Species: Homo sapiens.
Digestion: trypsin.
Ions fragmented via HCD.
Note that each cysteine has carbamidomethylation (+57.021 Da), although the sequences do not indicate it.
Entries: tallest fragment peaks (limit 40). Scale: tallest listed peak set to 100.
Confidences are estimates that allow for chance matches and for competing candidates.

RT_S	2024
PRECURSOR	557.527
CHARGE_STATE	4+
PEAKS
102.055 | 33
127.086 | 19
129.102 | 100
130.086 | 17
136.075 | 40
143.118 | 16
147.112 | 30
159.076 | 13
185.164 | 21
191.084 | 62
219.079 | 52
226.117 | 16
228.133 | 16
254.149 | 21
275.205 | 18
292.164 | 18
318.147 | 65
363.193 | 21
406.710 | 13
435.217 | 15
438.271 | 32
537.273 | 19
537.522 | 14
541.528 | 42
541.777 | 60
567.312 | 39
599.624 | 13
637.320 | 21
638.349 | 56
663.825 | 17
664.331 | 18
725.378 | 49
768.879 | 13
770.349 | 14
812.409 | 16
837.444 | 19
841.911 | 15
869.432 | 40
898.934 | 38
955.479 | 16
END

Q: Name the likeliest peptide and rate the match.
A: M[Oxidation]AVLNEQVKEAEGSSAEYKK [very high]

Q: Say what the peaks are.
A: 129.10 -> y1-H2O | 318.15 -> b3 | 191.08 -> a2 | 541.78 -> parent-CH4SO^4 iso1 | 638.35 -> y5 | 219.08 -> b2 | 725.38 -> y6 | 541.53 -> parent-CH4SO^4 | 136.08 -> imm. Y | 869.43 -> y8 | 567.31 -> y4 | 898.93 -> y16^2 | 102.06 -> imm. E | 438.27 -> y3 | 147.11 -> y1 | 637.32 -> y17^3 | 363.19 -> y6^2 | 254.15 -> b3-CH4SO | 837.44 -> b8-CH4SO | 664.33 -> y12^2 iso1 | 275.21 -> y2 | 292.16 -> YK internal | 663.83 -> y12^2 | 130.09 -> y1-NH3 | 228.13 -> LN internal | 955.48 -> y17^2 | 812.41 -> y7 | 435.22 -> y8^2 | 841.91 -> y15^2 | 159.08 -> SA internal | 768.88 -> y14-NH3^2 | 406.71 -> y7^2 | 599.62 -> y16^3

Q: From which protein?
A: Nuclear autoantigenic sperm protein (NASP, P49321), residues 618 to 637.

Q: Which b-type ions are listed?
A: b2 and b3.